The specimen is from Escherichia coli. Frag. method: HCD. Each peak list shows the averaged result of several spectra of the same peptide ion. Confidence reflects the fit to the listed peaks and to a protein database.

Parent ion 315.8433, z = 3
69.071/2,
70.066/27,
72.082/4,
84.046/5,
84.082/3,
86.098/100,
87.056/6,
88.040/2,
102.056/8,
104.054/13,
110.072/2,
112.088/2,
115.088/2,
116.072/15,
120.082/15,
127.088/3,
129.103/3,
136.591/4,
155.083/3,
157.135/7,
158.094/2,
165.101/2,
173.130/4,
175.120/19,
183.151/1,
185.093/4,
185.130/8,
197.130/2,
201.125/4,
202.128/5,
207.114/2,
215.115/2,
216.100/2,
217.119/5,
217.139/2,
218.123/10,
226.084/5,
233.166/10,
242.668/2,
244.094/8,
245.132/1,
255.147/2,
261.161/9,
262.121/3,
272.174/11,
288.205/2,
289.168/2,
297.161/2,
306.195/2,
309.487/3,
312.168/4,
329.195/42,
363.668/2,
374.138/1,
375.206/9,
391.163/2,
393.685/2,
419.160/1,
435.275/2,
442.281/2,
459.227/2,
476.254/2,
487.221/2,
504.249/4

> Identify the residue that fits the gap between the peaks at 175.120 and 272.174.
The spacing of 97.054 matches proline (P), whose residue mass is 97.053.

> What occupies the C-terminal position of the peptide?
R (arginine).

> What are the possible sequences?
LFNELGPR
How sure: firm
Also possible: none in contention

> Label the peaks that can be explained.
86.098 (immonium L/I) | 329.195 (y3) | 70.066 (immonium P) | 175.120 (y1) | 120.082 (immonium F) | 272.174 (y2) | 233.166 (a2) | 261.161 (b2) | 375.206 (b3) | 102.056 (immonium E) | 244.094 (internal-NE) | 87.056 (immonium N) | 84.046 (immonium E-H2O) | 226.084 (internal-NE-H2O) | 136.591 (y2^2) | 504.249 (b4) | 312.168 (y3-NH3) | 262.121 (internal-FN) | 127.088 (internal-GP-CO) | 155.083 (internal-GP) | 442.281 (y4) | 216.100 (internal-NE-CO) | 391.163 (internal-FNE) | 158.094 (y1-NH3) | 165.101 (y3^2) | 112.088 (immonium R-NH3) | 255.147 (y2-NH3) | 476.254 (a4) | 487.221 (b4-NH3)

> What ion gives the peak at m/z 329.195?
The peak at m/z 329.195 comes from y3, that is, the last 3 residues (GPR), charge 1+.

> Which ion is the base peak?
Peak at m/z 86.098, assigned immonium L/I: the immonium ion of leucine or isoleucine.

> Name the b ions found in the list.
b2, b3 and b4.